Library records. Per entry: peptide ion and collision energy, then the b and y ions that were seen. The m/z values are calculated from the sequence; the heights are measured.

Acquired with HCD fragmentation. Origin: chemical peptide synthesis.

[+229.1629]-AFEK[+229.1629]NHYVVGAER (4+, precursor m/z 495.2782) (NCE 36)
175.12: I = 14 "y1+"
301.21: I = 3 "b1+"
375.20: I = 2 "y3+"
395.90: I = 21 "b6+++"
432.22: I = 24 "y4+"
448.28: I = 3 "b2+"
450.25: I = 6 "b7+++"
465.74: I = 1 "y8++"
467.79: I = 16 "b4++"
483.27: I = 2 "b8+++"
524.81: I = 100 "b5++"
531.29: I = 44 "y5+"
577.32: I = 3 "b3+"
593.34: I = 45 "b6++"
630.36: I = 40 "y6+"
674.87: I = 3 "b7++"
793.42: I = 12 "y7+"

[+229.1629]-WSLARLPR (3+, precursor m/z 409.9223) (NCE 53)
136.59: I = 1 "y2++"
175.12: I = 100 "y1+"
193.13: I = 8 "y3++"
271.18: I = 6 "y4++"
272.17: I = 57 "y2+"
306.70: I = 1 "y5++"
385.26: I = 17 "y3+"
406.76: I = 2 "y7++"
416.25: I = 49 "b1+"
422.26: I = 2 "b5++"
503.28: I = 40 "b2+"
541.36: I = 1 "y4+"
616.37: I = 7 "b3+"
687.40: I = 2 "b4+"

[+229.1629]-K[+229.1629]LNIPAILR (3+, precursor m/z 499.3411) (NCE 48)
175.12: I = 67 "y1+"
288.20: I = 6 "y2+"
294.22: I = 22 "b1++"
350.76: I = 13 "b2++"
407.78: I = 100 "b3++"
464.32: I = 39 "b4++"
472.32: I = 8 "y4+"
548.37: I = 13 "b6++"
569.38: I = 34 "y5+"
682.46: I = 8 "y6+"
796.50: I = 6 "y7+"
814.56: I = 19 "b3+"
909.59: I = 14 "y8+"

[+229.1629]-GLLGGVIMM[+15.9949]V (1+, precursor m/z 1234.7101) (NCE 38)
265.12: I = 5 "y2+"
287.19: I = 30 "b1+"
396.16: I = 2 "y3+"
400.28: I = 63 "b2+"
513.36: I = 42 "b3+"
570.38: I = 35 "b4+"
627.40: I = 100 "b5+"
726.47: I = 93 "b6+"
839.56: I = 45 "b7+"
970.60: I = 18 "b8+"

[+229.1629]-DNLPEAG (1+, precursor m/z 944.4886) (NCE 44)
345.20: I = 100 "b1+"
373.17: I = 2 "y4+"
459.24: I = 67 "b2+"
572.32: I = 5 "b3+"

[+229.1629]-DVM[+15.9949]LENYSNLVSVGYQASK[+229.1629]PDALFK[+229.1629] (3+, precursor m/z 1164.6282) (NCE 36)
345.20: I = 35 "b1+"
376.28: I = 56 "y1+"
444.27: I = 29 "b2+"
523.34: I = 22 "y2+"
591.30: I = 10 "b3+"
636.43: I = 9 "y3+"
638.91: I = 10 "y7++"
682.42: I = 15 "y8++"
704.39: I = 11 "b4+"
707.47: I = 50 "y4+"
717.94: I = 13 "y9++"
833.43: I = 14 "b5+"
863.50: I = 11 "y11++"
892.01: I = 23 "y12++"
919.55: I = 100 "y6+"
941.55: I = 15 "y13++"
947.47: I = 20 "b6+"
985.06: I = 28 "y14++"
1034.60: I = 15 "y15++"
1191.68: I = 9 "y18++"
1276.80: I = 11 "y7+"
1311.61: I = 15 "b9+"
1363.83: I = 16 "y8+"
1434.87: I = 18 "y9+"
1783.02: I = 10 "y12+"

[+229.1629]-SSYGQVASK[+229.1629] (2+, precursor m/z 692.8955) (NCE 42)
317.20: I = 51 "b1+"
376.28: I = 53 "y1+"
404.23: I = 47 "b2+"
463.31: I = 65 "y2+"
534.34: I = 76 "y3+"
567.30: I = 34 "b3+"
624.32: I = 28 "b4+"
633.41: I = 51 "y4+"
752.38: I = 100 "b5+"
818.49: I = 28 "y6+"
851.45: I = 54 "b6+"
922.48: I = 28 "b7+"
981.56: I = 20 "y7+"
1068.59: I = 18 "y8+"

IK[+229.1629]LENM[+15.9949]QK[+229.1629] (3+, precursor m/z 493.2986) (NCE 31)
252.67: I = 3 "y2++"
292.72: I = 2 "b3++"
326.19: I = 19 "y3++"
357.24: I = 5 "b4++"
376.28: I = 100 "y1+"
383.21: I = 17 "y4++"
414.26: I = 7 "b5++"
471.35: I = 87 "b2+"
487.78: I = 8 "b6++"
504.33: I = 82 "y2+"
551.81: I = 3 "b7++"
584.43: I = 39 "b3+"
651.37: I = 21 "y3+"
682.90: I = 5 "y7++"
713.48: I = 53 "b4+"
765.41: I = 21 "y4+"
827.52: I = 17 "b5+"
894.46: I = 3 "y5+"
974.55: I = 2 "b6+"